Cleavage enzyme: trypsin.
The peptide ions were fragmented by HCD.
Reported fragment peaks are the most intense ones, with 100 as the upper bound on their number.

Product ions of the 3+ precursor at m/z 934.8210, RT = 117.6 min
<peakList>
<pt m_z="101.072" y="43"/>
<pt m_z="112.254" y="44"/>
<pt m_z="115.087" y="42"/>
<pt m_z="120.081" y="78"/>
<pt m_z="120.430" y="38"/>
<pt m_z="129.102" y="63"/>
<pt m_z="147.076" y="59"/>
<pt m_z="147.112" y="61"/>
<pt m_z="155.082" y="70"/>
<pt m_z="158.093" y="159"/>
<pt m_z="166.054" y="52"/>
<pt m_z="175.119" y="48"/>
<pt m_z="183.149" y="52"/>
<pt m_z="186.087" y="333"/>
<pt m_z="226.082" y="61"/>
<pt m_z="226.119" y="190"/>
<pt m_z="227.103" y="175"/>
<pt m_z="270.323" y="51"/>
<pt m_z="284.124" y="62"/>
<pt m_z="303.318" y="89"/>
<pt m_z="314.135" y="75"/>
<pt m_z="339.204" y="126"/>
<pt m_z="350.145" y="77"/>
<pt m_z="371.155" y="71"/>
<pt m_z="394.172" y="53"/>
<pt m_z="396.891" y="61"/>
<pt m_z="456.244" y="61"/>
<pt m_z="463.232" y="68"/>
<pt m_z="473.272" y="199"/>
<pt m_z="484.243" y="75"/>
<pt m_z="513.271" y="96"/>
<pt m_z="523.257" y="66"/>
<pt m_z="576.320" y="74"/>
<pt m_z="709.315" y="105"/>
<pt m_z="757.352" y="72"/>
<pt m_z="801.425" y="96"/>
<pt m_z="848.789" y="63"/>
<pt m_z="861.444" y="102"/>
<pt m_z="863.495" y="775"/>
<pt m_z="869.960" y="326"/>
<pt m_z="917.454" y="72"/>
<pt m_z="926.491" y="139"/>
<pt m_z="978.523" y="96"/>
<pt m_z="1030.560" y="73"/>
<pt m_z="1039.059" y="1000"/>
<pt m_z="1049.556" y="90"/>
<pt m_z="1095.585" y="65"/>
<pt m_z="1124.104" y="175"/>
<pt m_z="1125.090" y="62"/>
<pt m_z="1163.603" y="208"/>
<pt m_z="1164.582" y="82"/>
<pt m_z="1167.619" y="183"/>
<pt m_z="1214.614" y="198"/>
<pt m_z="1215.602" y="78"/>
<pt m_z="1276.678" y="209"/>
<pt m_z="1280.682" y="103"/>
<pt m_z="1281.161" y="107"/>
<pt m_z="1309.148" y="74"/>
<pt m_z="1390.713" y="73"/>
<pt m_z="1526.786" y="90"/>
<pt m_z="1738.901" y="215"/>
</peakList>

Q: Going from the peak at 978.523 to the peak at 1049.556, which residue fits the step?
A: Subtraction gives 71.033, which matches the residue mass of alanine (A) (71.037).

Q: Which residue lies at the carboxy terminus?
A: Residue: arginine (R).

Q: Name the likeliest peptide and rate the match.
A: {"NAGPESGLPQIPDHLLNADPYITITR": "very high"}

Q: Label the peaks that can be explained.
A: 101.072 -> imm(Q), 155.082 -> GP internal, 158.093 -> a2, 175.119 -> y1, 186.087 -> b2, 226.082 -> b3-NH3, 226.119 -> PQ internal, 227.103 -> PE internal, 284.124 -> GPE internal, 314.135 -> PES internal, 339.204 -> LPQ internal, 350.145 -> PDH internal, 371.155 -> GPES internal, 463.232 -> IPDH internal, 473.272 -> y4-NH3, 709.315 -> b8-NH3, 861.444 -> y15-NH3 2+, 863.495 -> y7, 869.960 -> y15 2+, 926.491 -> y16 2+, 978.523 -> y8, 1030.560 -> y18-NH3 2+, 1039.059 -> y18 2+, 1049.556 -> y9, 1095.585 -> y19 2+, 1124.104 -> y20 2+, 1163.603 -> y10, 1167.619 -> y21 2+, 1276.678 -> y11, 1280.682 -> y23 2+, 1738.901 -> y15

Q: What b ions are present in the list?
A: b2.

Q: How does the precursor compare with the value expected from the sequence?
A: The computed m/z is 934.8189; the error is therefore +2.3 ppm.

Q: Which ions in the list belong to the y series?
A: y1, y7, y8, y9, y10, y11, y15, y16, y18, y19, y20, y21 and y23.